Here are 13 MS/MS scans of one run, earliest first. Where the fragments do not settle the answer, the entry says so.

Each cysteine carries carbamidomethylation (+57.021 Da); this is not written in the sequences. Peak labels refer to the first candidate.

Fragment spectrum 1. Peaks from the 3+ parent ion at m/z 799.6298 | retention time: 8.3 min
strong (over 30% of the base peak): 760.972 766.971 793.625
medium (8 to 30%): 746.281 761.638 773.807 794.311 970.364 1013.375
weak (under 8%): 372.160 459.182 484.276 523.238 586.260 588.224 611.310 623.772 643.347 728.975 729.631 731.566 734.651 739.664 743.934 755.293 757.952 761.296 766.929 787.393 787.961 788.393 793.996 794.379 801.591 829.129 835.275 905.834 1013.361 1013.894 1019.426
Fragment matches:
y7 787.393
y18²⁺ 1013.375
b4 459.182
b5 588.224
y4-NH3 484.276
precursor-H3PO4³⁺ 766.971
precursor-H2O³⁺ 793.625
Suggested sequence: ENQSEGKGS(ph)DSDS(ph)EGDNPEKK, probability 0.20; or ENQSEGKGSDS(ph)DS(ph)EGDNPEKK, probability 0.15; or ENQSEGKGS(ph)DS(ph)DSEGDNPEKK, probability 0.15
The site of the modification is ambiguous.

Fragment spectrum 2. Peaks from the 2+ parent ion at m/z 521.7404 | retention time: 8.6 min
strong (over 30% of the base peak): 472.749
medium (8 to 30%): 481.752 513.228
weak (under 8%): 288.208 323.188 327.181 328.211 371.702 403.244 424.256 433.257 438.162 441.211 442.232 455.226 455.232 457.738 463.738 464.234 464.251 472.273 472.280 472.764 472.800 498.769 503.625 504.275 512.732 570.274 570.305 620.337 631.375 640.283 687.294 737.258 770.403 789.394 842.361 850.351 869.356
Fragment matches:
y2 288.208
y4 504.275
y7-NH3 869.356
b5-H3PO4 570.274
b6-H2O 737.258
b7-H2O 850.351
precursor-H3PO4²⁺ 472.749
precursor-H2O²⁺ 512.732
precursor-NH3²⁺ 513.228
Suggested sequence: RTNS(ph)ESLR, probability 0.60; or RT(ph)NSESLR, probability 0.25
The site of the modification is ambiguous.

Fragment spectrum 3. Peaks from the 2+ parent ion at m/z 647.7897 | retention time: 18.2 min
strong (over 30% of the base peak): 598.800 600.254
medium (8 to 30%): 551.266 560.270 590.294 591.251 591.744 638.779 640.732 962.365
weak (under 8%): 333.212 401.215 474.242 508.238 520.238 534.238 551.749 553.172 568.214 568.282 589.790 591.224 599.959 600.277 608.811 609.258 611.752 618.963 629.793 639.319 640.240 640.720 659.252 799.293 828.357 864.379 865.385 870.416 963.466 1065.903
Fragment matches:
y3 333.212
y8 870.416
b5 659.252
b8 962.365
b4-H3PO4 474.242
b8-H3PO4 864.379
b9-H3PO4 963.466
precursor-H3PO4²⁺ 598.800
precursor-H2O²⁺ 638.779
Suggested sequence: RTS(ph)FSTSDVSK, probability 0.65; or RT(ph)SFSTSDVSK, probability 0.25
The site of the modification is ambiguous.

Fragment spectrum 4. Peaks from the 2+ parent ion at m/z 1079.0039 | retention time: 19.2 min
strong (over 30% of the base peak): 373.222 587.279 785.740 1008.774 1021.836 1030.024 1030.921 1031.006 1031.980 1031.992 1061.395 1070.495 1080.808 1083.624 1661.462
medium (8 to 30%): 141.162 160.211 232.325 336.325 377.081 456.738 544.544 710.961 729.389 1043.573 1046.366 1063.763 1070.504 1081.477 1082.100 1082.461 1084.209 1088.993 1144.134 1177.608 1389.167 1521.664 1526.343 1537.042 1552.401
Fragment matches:
y3 373.222
y7 729.389
b5 587.279
precursor-H3PO4²⁺ 1030.024
precursor-NH3²⁺ 1070.495
Suggested sequence: TEEARPS(ph)PAPGPGTPTGTPTR, probability 0.50; or TEEARPSPAPGPGT(ph)PTGTPTR, probability 0.10
The site of the modification is ambiguous.

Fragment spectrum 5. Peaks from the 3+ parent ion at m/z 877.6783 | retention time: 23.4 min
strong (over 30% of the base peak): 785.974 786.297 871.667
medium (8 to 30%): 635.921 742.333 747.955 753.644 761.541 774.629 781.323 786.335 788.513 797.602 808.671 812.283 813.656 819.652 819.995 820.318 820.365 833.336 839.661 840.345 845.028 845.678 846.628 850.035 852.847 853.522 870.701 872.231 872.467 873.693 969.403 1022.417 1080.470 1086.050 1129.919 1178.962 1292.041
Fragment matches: none made
Suggested sequence: not identified

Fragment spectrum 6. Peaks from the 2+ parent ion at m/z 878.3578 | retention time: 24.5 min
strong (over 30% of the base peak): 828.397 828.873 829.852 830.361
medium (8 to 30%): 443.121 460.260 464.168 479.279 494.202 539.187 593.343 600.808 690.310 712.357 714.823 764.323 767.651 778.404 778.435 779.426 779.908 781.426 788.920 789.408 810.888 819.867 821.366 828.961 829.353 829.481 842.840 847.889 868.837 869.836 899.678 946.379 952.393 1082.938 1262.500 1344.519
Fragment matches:
y6 712.357
y11 1262.500
b4 494.202
y13-H3PO4²⁺ 690.310
b9-H3PO4 946.379
precursor-H3PO4²⁺ 829.353
precursor-NH3²⁺ 869.836
precursor-H3PO4²⁺ isotope 829.852
precursor-H3PO4²⁺ 2nd isotope 830.361
Suggested sequence: MFTNPDNGS(ph)PAMTHR, probability 0.60

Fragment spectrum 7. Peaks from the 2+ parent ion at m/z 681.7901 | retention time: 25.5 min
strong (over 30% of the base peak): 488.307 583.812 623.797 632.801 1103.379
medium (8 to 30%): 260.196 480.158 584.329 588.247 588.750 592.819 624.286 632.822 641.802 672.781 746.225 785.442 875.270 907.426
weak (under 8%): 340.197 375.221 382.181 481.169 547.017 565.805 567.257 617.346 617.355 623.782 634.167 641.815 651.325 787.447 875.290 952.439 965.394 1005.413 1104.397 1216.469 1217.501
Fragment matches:
y2 260.196
y3 375.221
y4 488.307
y5 617.346
y7 785.442
y8 952.439
b6 746.225
b7 875.270
b9 1103.379
b10 1216.469
b4-H3PO4 480.158
b9-H3PO4 1005.413
precursor-H3PO4²⁺ 632.801
precursor-H2O²⁺ 672.781
Suggested sequence: RSS(ph)S(ph)PAELDLK, probability 0.50; or RS(ph)SS(ph)PAELDLK, probability 0.45
The site of the modification is ambiguous.

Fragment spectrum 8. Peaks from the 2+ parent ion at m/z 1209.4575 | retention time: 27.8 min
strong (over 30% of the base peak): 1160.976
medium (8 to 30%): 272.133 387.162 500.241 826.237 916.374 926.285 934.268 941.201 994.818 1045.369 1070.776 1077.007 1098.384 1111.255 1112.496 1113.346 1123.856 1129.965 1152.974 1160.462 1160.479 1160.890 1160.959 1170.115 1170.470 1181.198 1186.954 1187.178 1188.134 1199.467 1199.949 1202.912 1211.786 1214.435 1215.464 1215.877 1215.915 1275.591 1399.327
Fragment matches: none made
Suggested sequence: no peptide assigned

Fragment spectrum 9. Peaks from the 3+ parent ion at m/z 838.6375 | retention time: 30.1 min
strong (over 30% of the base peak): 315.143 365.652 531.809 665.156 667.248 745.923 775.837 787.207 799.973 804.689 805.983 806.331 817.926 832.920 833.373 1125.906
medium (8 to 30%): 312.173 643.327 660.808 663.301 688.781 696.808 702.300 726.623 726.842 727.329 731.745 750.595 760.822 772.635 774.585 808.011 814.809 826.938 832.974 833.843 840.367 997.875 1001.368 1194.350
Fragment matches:
y2 312.173
precursor-H3PO4³⁺ 805.983
precursor-NH3³⁺ 832.974
Suggested sequence: TYSECEDGTYS(ph)PEIS(ph)WHHR, probability 0.10; or TYSECEDGTY(ph)SPEIS(ph)WHHR, probability 0.05; or TYSECEDGTY(ph)S(ph)PEISWHHR, probability 0.05
The site of the modification is ambiguous.

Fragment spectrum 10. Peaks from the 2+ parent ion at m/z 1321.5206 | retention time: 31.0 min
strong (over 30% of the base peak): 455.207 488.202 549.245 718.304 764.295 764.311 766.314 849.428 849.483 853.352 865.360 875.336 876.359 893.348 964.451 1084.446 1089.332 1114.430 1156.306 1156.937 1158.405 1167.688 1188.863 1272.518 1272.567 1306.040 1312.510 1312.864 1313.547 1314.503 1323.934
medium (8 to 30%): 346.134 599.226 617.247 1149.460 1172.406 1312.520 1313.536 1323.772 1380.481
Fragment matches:
y8 849.428
y9 964.451
y15²⁺ 875.336
y19²⁺ 1084.446
b6 617.247
b7 764.311
b8 893.348
b6-H2O 599.226
a8 865.360
precursor-H3PO4²⁺ 1272.518
precursor-H2O²⁺ 1312.510
Suggested sequence: ETDEAAFEPDY(ph)NESDSESNVSVK, probability 0.70; or ETDEAAFEPDYNES(ph)DSESNVSVK, probability 0.20
The site of the modification is ambiguous.

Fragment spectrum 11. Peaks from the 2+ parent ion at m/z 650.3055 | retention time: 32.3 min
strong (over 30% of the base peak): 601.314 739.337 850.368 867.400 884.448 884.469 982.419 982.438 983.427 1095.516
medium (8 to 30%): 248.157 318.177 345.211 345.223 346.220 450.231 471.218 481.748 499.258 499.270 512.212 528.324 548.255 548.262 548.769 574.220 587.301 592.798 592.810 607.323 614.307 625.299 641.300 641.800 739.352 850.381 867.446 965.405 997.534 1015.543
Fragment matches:
y2 248.157
y3 345.211
y4 512.212
y5 625.299
y6 739.337
y7 867.400
y8 982.419
y9 1095.516
y9²⁺ 548.255
b3 318.177
y7-NH3 850.368
y8-H3PO4 884.448
y8-NH3 965.405
y9-H3PO4 997.534
y9-H3PO4²⁺ 499.270
precursor-H3PO4²⁺ 601.314
precursor-H2O²⁺ 641.300
precursor-NH3²⁺ 641.800
int IDQN 471.218
Suggested sequence: GFIDQNLS(ph)PTK, probability 0.98
Order not shown by the fragments: G1-F2, T10-K11

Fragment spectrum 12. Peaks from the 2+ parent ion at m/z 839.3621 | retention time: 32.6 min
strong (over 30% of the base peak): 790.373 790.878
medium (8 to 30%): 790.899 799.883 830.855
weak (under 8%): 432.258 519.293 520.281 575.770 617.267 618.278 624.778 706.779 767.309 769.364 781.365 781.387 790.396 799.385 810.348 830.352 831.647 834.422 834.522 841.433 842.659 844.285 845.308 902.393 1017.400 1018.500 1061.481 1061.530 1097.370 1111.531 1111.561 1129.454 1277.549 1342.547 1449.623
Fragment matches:
y4 432.258
y5 519.293
y8 834.422
y11 1277.549
b6 844.285
b5-H3PO4 617.267
precursor-H3PO4²⁺ 790.373
precursor-H2O²⁺ 830.352
precursor-NH3²⁺ 830.855
precursor-H3PO4²⁺ isotope 790.878
Suggested sequence: REDS(ph)FESLDSLGSR, probability 0.80; or REDSFES(ph)LDSLGSR, probability 0.05
The site of the modification is ambiguous.

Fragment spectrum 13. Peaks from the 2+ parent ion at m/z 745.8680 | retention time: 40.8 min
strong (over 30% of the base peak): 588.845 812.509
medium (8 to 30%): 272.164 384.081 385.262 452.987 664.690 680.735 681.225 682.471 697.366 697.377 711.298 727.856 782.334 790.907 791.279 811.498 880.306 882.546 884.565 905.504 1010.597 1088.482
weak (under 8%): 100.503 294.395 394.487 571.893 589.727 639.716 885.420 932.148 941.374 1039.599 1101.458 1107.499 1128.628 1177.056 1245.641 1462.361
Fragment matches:
y3 385.262
y6 682.471
y7 811.498
y8 882.546
y9 1010.597
b3 384.081
b8 880.306
y11-H3PO4²⁺ 588.845
b7-H3PO4 711.298
b8-H3PO4 782.334
b10-H2O 1088.482
Suggested sequence: SES(ph)PQAEALLLPR, probability 0.95; or S(ph)ESPQAEALLLPR, probability 0.05
The site of the modification is ambiguous.
Order not shown by the fragments: S1-S3, L11-R13

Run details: organism=Homo sapiens. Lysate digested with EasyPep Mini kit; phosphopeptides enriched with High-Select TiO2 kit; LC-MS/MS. Recorded for this sample: strain: HEK293T; material: cell lysate; extract: TiO2 phosphopeptide enrichment; genotype: GFP only (control). The enzyme used for digestion was trypsin.